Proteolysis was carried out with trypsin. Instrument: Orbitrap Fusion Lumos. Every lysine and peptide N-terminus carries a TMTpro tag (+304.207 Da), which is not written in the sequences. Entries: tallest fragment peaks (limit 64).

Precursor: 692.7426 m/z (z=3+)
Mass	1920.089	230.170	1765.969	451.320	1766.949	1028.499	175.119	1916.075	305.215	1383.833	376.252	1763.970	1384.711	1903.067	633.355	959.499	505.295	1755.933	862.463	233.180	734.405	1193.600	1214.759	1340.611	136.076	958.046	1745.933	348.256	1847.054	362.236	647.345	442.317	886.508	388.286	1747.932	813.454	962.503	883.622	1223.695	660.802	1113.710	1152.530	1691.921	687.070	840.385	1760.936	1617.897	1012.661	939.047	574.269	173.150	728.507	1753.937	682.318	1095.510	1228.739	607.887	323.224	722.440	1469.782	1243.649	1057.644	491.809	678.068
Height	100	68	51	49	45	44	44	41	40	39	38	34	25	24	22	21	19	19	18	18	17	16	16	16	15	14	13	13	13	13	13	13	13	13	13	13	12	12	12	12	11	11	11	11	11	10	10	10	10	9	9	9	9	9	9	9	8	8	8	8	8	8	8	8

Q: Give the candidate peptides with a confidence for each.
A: AEQTQTTEKK - 0.99

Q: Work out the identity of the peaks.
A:
- 305.215: cleaved tag
- 348.256: a1
- 376.252: b1
- 442.317: y2(2+)
- 451.320: y1
- 505.295: b2
- 607.887: y5(2+)
- 633.355: b3
- 687.070: parent-NH3(3+)
- 722.440: y7(2+)
- 734.405: b4
- 813.454: b9(2+)
- 862.463: b5
- 883.622: y2
- 1012.661: y3
- 1113.710: y4
- 1193.600: b8
- 1214.759: y5

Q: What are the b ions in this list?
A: b1, b2, b3, b4, b5, b8 and b9.

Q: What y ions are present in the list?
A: y1, y2, y3, y4, y5 and y7.

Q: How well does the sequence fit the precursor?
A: Using the theoretical m/z of 692.7421, one obtains an error of +0.7 ppm.